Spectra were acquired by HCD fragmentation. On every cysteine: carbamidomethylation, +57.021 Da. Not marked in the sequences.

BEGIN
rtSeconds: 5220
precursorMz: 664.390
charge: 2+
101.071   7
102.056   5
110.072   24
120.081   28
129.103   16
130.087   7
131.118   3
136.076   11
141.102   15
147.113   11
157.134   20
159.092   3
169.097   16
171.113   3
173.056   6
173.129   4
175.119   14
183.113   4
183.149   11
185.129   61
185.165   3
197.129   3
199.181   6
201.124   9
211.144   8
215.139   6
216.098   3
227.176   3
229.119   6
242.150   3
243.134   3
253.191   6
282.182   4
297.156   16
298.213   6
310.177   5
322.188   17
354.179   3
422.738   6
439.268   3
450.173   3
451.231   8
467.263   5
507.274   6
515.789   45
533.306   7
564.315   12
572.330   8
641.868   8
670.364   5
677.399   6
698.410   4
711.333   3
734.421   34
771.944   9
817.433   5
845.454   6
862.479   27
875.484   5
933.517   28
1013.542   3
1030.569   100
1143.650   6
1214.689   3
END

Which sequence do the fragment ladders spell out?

A precursor at m/z 664.390 with charge 2+ means a neutral mass of 1326.765 Da.

y series, read from the C-terminus, starting from water plus a proton (19.018):
y1 175.119: +156.101 = R
y2 322.188: +147.069 = F
y3 451.231: +129.043 = E
y4 564.315: +113.084 = L/I
y5 677.399: +113.084 = L/I
y6 734.421: +57.022 = G
y7 862.479: +128.058 = Q
y8 933.517: +71.038 = A
y9 1030.569: +97.052 = P
y10 1143.650: +113.081 = L/I
y11 1214.689: +71.039 = A
From the final y ion to the full peptide (MH+): 113.08 = L/I

From a start of one proton (1.007), the b ions read from the N-terminal end:
b2 185.129: +184.122 = possibly A + L/I
b3 298.213: +113.084 = L/I

Sequence matched: IALPAQGLIEFR (theoretical mass 1326.766 Da). Caveat: nothing in these steps tells L from I.

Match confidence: firm
Assigned peaks:
1030.569 → y9
185.129 → b2
515.789 → y9^2+
734.421 → y6
933.517 → y8
120.081 → immonium F
862.479 → y7
157.134 → a2
322.188 → y2
169.097 → int. PA
297.156 → int. PAQ
141.102 → int. PA-CO
175.119 → y1
564.315 → y4
183.149 → int. LP-CO
572.330 → y10^2+
451.231 → y3
211.144 → int. LP
101.071 → immonium Q
199.181 → int. LI-CO
677.399 → y5
1143.650 → y10
845.454 → y7-NH3
215.139 → int. IE-CO
298.213 → b3
507.274 → y9-NH3^2+
422.738 → y7-H2O^2+
102.056 → immonium E
467.263 → y8^2+
282.182 → int. ALP
227.176 → int. LI
354.179 → int. PAQG
1013.542 → y9-NH3
1214.689 → y11
171.113 → int. GL
243.134 → int. IE